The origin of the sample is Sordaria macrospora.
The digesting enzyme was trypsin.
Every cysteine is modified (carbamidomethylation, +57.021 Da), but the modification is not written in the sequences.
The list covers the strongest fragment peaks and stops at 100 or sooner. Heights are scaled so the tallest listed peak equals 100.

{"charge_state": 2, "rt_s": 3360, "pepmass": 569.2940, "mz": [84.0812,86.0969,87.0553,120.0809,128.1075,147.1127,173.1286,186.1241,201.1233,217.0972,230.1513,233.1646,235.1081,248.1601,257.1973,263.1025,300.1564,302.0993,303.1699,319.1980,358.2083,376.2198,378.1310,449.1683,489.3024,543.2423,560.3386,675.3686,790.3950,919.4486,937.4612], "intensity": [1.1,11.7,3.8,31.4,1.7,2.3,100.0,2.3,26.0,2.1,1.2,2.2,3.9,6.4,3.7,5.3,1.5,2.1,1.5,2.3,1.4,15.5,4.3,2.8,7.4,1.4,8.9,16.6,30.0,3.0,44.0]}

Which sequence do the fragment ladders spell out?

Precursor: m/z 569.2940; charge: 2+; neutral mass: 1136.573 Da.

y series, read from the C-terminus, starting from water plus a proton (19.018):
y1 147.1127: +128.0949 = K
y2 248.1601: +101.0474 = T
y3 319.1980: +71.0379 = A
y4 376.2198: +57.0218 = G
y5 489.3024: +113.0826 = L/I
y6 560.3386: +71.0362 = A
y7 675.3686: +115.0300 = D
y8 790.3950: +115.0264 = D
y9 937.4612: +147.0662 = F
End of the y ladder to MH+: 200.12 = a mass that would fit L/I + S, or T + V

Reading, N- to C-terminus: [gap 200.12]FDDALGATK (unresolved stretches are given as masses). Mass does not tell L from I, so L stands for either.

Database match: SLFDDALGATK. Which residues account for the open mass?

SL accounts for the 200.12 gap (calc. 200.116).
Total: 1136.571 Da calculated, 1136.573 Da from the precursor.

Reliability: 99%
Fragment matches: 147.1127 (y1) | 248.1601 (y2) | 319.1980 (y3) | 376.2198 (y4) | 489.3024 (y5) | 560.3386 (y6) | 675.3686 (y7) | 790.3950 (y8) | 937.4612 (y9) | 201.1233 (b2) | 230.1513 (y2-H2O) | 358.2083 (y4-H2O) | 919.4486 (y9-H2O) | 173.1286 (a2) | 235.1081 (internal-FD-CO) | 263.1025 (internal-FD) | 300.1564 (internal-DAL) | 302.0993 (internal-DDA) | 378.1310 (internal-FDD) | 449.1683 (internal-FDDA) | 84.0812 (imm. K-NH3) | 86.0969 (imm. L/I) | 120.0809 (imm. F)